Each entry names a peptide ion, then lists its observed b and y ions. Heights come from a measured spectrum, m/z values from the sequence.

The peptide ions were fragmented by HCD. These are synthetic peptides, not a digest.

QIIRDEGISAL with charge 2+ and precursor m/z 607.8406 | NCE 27
132.102 34 "y1" / 203.139 46 "y2" /
242.150 12 "b2" / 290.171 33 "y3" /
355.234 2 "b3" / 403.255 2 "y4" /
406.717 8 "b7 2+" / 460.277 1 "y5" /
463.259 14 "b8 2+" / 506.775 29 "b9 2+" /
511.335 2 "b4" / 542.293 13 "b10 2+" /
626.362 4 "b5" / 755.405 9 "b6" /
812.426 35 "b7" / 860.447 8 "y8" /
925.510 100 "b8" / 973.531 31 "y9" /
1012.542 49 "b9" / 1083.579 32 "b10" /
1086.615 3 "y10"

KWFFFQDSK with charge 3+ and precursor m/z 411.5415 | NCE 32
147.113 37 "y1" / 158.094 4 "b2 2+" /
234.145 100 "y2" / 315.182 28 "b2" /
349.172 39 "y3" / 462.250 65 "b3" /
477.230 33 "y4" / 609.318 39 "b4" /
624.299 24 "y5" / 756.387 6 "b5"

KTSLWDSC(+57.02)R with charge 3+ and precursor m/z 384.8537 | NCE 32
159.095 100 "b3 2+" / 175.119 42 "y1" /
211.594 2 "y3 2+" / 230.150 7 "b2" /
317.182 5 "b3" / 335.150 15 "y2" /
422.182 57 "y3" / 430.266 14 "b4" /
537.209 66 "y4" / 723.288 3 "y5"

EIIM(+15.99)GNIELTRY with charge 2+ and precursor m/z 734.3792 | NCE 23
182.081 2 "y1" / 243.134 25 "b2" /
338.182 11 "y2" / 356.218 12 "b3" /
439.230 24 "y3" / 503.253 10 "b4" /
552.314 24 "y4" / 556.774 25 "y9 2+" /
560.275 2 "b5" / 613.316 100 "y10 2+" /
643.842 17 "b11 2+" / 669.858 4 "y11 2+" /
674.318 6 "b6" / 681.357 40 "y5" /
787.402 8 "b7" / 794.441 14 "y6" /
908.484 9 "y7" / 916.444 4 "b8" /
965.505 51 "y8" / 1029.529 3 "b9" /
1112.541 39 "y9" / 1130.576 2 "b10" /
1225.625 14 "y10"

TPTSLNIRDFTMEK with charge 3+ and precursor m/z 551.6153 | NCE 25
147.113 10 "y1" / 199.108 22 "b2" /
276.155 1 "y2" / 300.155 2 "b3" /
407.196 1 "y3" / 463.724 1 "y7 2+" /
499.767 1 "b9 2+" / 500.271 1 "b5" /
508.244 2 "y4" / 520.266 2 "y8 2+" /
577.287 7 "y9 2+" / 623.825 2 "b11 2+" /
633.829 12 "y10 2+" / 655.312 3 "y5" /
677.345 36 "y11 2+" / 689.345 1 "b12 2+" /
727.869 100 "y12 2+" / 753.867 3 "b13 2+" /
776.395 28 "y13 2+" / 1246.643 1 "b11"

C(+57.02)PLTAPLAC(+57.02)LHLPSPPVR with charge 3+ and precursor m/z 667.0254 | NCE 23
175.119 12 "y1" / 258.091 7 "b2" /
371.175 36 "b3" / 451.764 6 "y8 2+" /
472.222 22 "b4" / 543.260 18 "b5" /
617.807 32 "b11 2+" / 623.840 5 "y11 2+" /
652.378 86 "y6" / 674.349 75 "b12 2+" /
728.908 100 "y13 2+" / 764.427 64 "y14 2+" /
814.951 71 "y15 2+" / 824.433 4 "b8" /
871.493 42 "y16 2+"

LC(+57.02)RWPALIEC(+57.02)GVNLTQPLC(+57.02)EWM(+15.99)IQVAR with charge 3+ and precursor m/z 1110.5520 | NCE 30
175.119 20 "y1" / 246.156 20 "y2" /
274.122 4 "b2" / 345.224 17 "y3" /
430.223 16 "b3" / 473.283 29 "y4" /
586.367 16 "y5" / 604.781 4 "y9 2+" /
616.302 25 "b4" / 678.831 12 "b11 2+" /
709.850 60 "y11 2+" / 728.365 12 "b12 2+" /
733.403 23 "y6" / 784.392 21 "b6" /
785.387 28 "b13 2+" / 841.929 25 "b14 2+" /
892.453 15 "b15 2+" / 897.476 34 "b7" /
919.482 20 "y7" / 956.482 12 "b16 2+" /
1010.560 49 "b8" / 1048.524 18 "y8" /
1139.603 36 "b9" / 1208.555 29 "y9" /
1299.634 6 "b10" / 1321.639 7 "y10" /
1356.655 18 "b11" / 1357.677 6 "y23 2+" /
1418.692 100 "y11" / 1455.724 20 "b12" /
1546.750 15 "y12" / 1569.766 11 "b13"